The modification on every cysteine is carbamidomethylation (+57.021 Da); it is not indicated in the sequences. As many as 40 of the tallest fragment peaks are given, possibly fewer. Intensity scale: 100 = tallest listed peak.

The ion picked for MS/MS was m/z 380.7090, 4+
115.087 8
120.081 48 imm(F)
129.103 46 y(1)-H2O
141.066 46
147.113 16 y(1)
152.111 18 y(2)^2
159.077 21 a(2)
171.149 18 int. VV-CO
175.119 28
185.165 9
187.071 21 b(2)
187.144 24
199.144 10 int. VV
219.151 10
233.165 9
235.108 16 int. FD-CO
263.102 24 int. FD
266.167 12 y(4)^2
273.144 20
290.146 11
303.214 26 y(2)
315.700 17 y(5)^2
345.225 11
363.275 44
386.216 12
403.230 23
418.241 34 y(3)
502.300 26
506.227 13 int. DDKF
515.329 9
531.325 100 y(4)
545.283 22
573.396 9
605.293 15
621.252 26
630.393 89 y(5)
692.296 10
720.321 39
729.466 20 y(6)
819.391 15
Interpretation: ADDKFDVVVLDRK
Assignment confidence: 0.99
Molecular formula: C67H110N18O22
Calculated mass: 1518.8042 Da
Mass error: +1.8 ppm
Matched intensity: 56%
Bonds covered: 7 of 12
Protein match: Elongation factor P (efp, Q2SXS7)
Protein positions: 56-68
Taxon: Burkholderia thailandensis

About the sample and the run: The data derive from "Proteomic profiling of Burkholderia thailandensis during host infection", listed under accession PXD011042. The study covers Homo sapiens and Burkholderia thailandensis. The sample: extract: total lysate (input); fraction: gel band 10. The proteins were cleaved with trypsin. The peptides were measured on Q Exactive.